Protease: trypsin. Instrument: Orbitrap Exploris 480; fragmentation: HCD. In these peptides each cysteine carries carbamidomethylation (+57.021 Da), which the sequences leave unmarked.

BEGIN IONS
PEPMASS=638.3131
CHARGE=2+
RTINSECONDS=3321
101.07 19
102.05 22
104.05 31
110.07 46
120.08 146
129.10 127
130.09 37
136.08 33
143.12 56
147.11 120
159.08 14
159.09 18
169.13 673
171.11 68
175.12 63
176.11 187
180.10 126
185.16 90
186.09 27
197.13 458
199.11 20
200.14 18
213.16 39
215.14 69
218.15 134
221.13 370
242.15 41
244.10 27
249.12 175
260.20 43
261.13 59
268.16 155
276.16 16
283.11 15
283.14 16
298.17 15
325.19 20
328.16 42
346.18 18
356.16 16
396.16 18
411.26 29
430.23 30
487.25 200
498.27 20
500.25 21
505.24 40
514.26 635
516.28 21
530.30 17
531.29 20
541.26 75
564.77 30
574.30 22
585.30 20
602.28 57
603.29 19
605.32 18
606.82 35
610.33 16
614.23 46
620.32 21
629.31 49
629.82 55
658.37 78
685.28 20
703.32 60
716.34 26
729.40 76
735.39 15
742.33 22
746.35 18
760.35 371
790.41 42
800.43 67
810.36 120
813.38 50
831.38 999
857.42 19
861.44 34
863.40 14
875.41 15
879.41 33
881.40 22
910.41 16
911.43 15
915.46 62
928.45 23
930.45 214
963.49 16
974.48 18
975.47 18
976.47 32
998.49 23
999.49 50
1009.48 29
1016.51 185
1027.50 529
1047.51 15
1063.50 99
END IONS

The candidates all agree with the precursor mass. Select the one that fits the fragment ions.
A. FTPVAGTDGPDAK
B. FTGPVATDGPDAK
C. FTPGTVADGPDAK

The answer is A.

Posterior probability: 99%
Annotated peaks: y9 at 831.38 | internal PV-28 at 169.13 | y11(2+) at 514.26 | y11 at 1027.50 | internal PV at 197.13 | y8 at 760.35 | a2 at 221.13 | y10 at 930.45 | y5 at 487.25 | b2 at 249.12 | internal PVA at 268.16 | Imm-F at 120.08 | y2 at 218.15 | y1-18 at 129.10 | y1 at 147.11 | internal PVAGTD at 541.26 | internal VA at 171.11 | y7 at 703.32 | y6 at 602.28 | internal VA-28 at 143.12 | precursor-18(2+)+i at 629.82 | y9-18 at 813.38 | precursor-18(2+) at 629.31 | b3-18 at 328.16 | y11-18(2+) at 505.24 | y1-17 at 130.09 | y4 at 430.23 | y8-18 at 742.33 | b5 at 516.28 | internal TP at 199.11 | b5-18 at 498.27 | internal PVAG at 325.19 | y2-18 at 200.14 | b3 at 346.18 | internal TPV at 298.17 | internal GT at 159.08